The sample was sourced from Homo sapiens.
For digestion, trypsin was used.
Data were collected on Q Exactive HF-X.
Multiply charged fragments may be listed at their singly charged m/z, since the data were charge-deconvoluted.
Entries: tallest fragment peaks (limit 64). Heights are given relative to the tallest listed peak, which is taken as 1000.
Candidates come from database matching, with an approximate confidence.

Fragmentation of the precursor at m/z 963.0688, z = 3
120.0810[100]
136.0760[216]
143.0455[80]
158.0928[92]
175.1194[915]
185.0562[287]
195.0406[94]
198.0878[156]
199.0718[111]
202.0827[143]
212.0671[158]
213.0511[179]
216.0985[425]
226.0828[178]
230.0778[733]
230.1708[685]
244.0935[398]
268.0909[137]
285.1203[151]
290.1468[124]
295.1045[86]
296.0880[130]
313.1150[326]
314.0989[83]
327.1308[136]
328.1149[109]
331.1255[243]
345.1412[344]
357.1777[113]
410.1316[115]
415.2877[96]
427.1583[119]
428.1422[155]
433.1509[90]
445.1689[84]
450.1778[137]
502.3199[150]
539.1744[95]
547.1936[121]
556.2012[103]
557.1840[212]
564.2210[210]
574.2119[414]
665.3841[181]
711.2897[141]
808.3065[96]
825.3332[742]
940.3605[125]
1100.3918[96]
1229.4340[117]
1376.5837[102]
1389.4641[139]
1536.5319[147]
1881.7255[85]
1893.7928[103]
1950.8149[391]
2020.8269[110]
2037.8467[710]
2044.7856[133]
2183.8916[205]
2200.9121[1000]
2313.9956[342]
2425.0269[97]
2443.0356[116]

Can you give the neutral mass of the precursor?
Evaluating 3 × (m/z − 1.00728) gives 2886.185 Da.

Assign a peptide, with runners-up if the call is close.
DNTNEIYSGK[TMT6plex]FC[Carbamidomethyl]EC[Carbamidomethyl]DNFNC[Carbamidomethyl]DR [99%]

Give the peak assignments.
y1+ at 175.1194 | y2+ at 290.1468 | y3+ at 450.1778 | y4+ at 564.2210 | y5+ at 711.2897 | y6+ at 825.3332 | y7+ at 940.3605 | y8+ at 1100.3918 | y9+ at 1229.4340 | y10+ at 1389.4641 | y11+ at 1536.5319 | y12+ at 1893.7928 | y13+ at 1950.8149 | y14+ at 2037.8467 | y15+ at 2200.9121 | y16+ at 2313.9956 | y17+ at 2443.0356 | b2+ at 230.0778 | b3+ at 331.1255 | b4+ at 445.1689 | b5+ at 574.2119 | y1-NH3+ at 158.0928 | y3-NH3+ at 433.1509 | y4-NH3+ at 547.1936 | y6-NH3+ at 808.3065 | y14-NH3+ at 2020.8269 | y15-NH3+ at 2183.8916 | y17-H2O+ at 2425.0269 | b2-H2O+ at 212.0671 | b2-NH3+ at 213.0511 | b3-H2O+ at 313.1150 | b3-NH3+ at 314.0989 | b4-H2O+ at 427.1583 | b4-NH3+ at 428.1422 | b5-H2O+ at 556.2012 | b5-NH3+ at 557.1840 | a2+ at 202.0827 | NT-H2O internal at 198.0878 | NT internal at 216.0985 | NE-H2O internal at 226.0828 | NE internal at 244.0935 | TNE-H2O internal at 327.1308 | TNE internal at 345.1412 | NEI internal at 357.1777 | GK[TMT6plex] internal at 415.2877 | SGK[TMT6plex] internal at 502.3199 | YSGK[TMT6plex] internal at 665.3841 | imm. F at 120.0810 | imm. Y at 136.0760 | cleaved tag at 230.1708

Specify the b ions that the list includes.
b2, b3, b4 and b5.

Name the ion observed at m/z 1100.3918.
That peak, m/z 1100.3918, is y8+: the last 8 residues (CDNFNCDR), charge 1+.

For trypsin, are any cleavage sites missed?
Missed cleavages: 1; C-terminal to K10.